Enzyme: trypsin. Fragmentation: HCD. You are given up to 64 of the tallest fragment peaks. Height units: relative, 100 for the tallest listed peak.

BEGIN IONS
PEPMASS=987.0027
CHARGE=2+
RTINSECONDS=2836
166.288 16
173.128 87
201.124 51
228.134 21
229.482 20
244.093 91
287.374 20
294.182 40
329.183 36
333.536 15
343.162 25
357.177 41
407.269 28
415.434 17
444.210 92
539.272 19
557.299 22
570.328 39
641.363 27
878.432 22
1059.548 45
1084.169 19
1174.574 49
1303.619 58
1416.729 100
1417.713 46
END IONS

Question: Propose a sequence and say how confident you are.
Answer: TVQDIIEDGFDVAYIFK (secure, 99%)

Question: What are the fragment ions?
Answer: 294.182 (y2), 407.269 (y3), 570.328 (y4), 641.363 (y5), 1059.548 (y9), 1174.574 (y10), 1303.619 (y11), 1416.729 (y12), 201.124 (b2), 329.183 (b3), 444.210 (b4), 557.299 (b5), 878.432 (y15-NH3 2+), 539.272 (b5-H2O), 173.128 (a2), 228.134 (int VQ), 244.093 (int QD), 343.162 (int VQD), 357.177 (int QDI)